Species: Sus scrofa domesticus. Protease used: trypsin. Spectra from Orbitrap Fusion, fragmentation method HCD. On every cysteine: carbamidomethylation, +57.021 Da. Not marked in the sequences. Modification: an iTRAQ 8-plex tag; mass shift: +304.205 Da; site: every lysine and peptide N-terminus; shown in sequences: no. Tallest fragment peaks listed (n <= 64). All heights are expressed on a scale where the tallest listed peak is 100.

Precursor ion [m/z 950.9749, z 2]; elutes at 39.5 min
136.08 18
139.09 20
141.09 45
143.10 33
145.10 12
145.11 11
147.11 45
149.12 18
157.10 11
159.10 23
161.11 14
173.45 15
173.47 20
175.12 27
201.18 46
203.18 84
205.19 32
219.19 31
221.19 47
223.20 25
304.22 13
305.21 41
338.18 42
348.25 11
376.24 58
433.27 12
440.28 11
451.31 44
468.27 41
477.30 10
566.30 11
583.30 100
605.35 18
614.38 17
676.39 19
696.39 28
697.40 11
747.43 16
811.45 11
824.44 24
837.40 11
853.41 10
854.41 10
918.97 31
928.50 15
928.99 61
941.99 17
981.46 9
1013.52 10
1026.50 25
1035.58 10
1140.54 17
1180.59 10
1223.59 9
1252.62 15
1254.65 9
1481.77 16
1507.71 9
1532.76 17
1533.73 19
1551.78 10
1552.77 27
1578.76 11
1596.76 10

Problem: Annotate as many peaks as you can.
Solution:
  583.30 b2
  451.31 y1
  468.27 b1
  305.21 cleaved tag
  918.97 precursor-CH4SO++
  696.39 b3
  1026.50 b6
  824.44 b4
  136.08 immonium Y
  1140.54 b7
  941.99 precursor-H2O++
  614.38 y2
  811.45 y4-CH4SO
  440.28 a1

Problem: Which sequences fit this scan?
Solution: YDLQSDNM[Oxidation]YK 0.99

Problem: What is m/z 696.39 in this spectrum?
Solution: At m/z 696.39: b3, corresponding to the first 3 residues (YDL), charge 1+.

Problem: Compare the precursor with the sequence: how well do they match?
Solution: Taking 950.9822 as the calculated m/z, the error equals -7.6 ppm.

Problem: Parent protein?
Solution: SH3 domain-containing protein (A0A8D1MNM1), residues 2885 to 2894 (shared; other genes: 40).

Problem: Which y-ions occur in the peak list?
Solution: y1 and y2.